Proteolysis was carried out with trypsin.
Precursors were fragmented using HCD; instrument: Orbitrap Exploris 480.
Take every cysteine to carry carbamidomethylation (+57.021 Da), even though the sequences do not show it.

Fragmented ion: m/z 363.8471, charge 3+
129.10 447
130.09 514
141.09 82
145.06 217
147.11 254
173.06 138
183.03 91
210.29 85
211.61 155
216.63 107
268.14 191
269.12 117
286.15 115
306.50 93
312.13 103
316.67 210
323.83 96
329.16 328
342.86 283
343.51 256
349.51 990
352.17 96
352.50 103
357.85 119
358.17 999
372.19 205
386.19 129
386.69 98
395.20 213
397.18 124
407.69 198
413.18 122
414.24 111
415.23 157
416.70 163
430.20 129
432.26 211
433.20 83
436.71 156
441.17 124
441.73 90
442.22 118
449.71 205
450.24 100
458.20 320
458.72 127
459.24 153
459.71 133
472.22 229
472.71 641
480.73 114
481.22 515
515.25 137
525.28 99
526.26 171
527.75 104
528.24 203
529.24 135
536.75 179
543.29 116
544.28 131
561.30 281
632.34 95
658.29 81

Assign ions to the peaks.
147.11 y1 +K; 432.26 y3 +RE; 216.63 y3(2+); 561.30 y4 +E; 632.34 y5 +A; 316.67 y5(2+); 459.24 y7(2+) +RE; 306.50 y7(3+); 173.06 b1 +[+43.0058]-E; 329.16 b2 +R; 458.20 b3 +E; 529.24 b4 +A; 658.29 b5 +E; 407.69 b6(2+) +R; 472.22 b7(2+) +E; 129.10 y1-18; 130.09 y1-17; 414.24 y3-18; 415.23 y3-17; 543.29 y4-18; 544.28 y4-17; 372.19 y6-18(2+); 450.24 y7-18(2+); 312.13 b2-17; 441.17 b3-17; 145.06 a1; 430.20 a3; 357.85 parent-18(3+); 358.17 parent-17(3+); 268.14 int. RE-18; 286.15 int. RE

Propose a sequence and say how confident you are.
[+43.0058]-EREAEREK
Est. probability: 85%
Competing matches: something unlisted (prob. 15%)